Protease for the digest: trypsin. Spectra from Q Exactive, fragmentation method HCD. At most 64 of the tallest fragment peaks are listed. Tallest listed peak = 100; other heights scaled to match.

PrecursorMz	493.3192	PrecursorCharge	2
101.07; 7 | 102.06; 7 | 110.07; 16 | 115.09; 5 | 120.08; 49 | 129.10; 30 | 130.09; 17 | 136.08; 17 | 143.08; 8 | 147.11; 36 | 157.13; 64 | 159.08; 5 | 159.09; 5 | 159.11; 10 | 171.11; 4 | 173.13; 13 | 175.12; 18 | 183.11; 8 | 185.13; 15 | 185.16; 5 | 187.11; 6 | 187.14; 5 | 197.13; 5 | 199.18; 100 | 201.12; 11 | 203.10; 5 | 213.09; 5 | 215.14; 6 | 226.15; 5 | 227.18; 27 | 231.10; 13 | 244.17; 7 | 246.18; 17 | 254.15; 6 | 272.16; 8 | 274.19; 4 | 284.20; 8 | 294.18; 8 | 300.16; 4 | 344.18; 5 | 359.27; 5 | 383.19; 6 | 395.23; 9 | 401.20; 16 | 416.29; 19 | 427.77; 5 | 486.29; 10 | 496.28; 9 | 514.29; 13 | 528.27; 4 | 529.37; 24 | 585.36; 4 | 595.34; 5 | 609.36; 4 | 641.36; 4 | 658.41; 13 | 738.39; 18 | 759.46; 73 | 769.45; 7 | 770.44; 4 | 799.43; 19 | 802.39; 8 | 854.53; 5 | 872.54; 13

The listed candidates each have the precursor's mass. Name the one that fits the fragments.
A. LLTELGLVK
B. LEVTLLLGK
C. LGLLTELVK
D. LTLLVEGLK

Answer A: LLTELGLVK.

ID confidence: near certain
Fragment matches:
immonium E	102.06
y1-H2O	129.10
y1-NH3	130.09
y1	147.11
internal LG	171.11
internal LT-CO	187.14
internal LT-H2O	197.13
a2	199.18
internal TE-CO	203.10
internal TE-H2O	213.09
internal LT	215.14
b2	227.18
internal TE	231.10
y2	246.18
internal LGL	284.20
internal ELG	300.16
internal LTE	344.18
y3	359.27
internal TELG	401.20
y4	416.29
y8-H2O++	427.77
y5	529.37
b6-H2O	609.36
y6	658.41
y7	759.46
y8-H2O	854.53
y8	872.54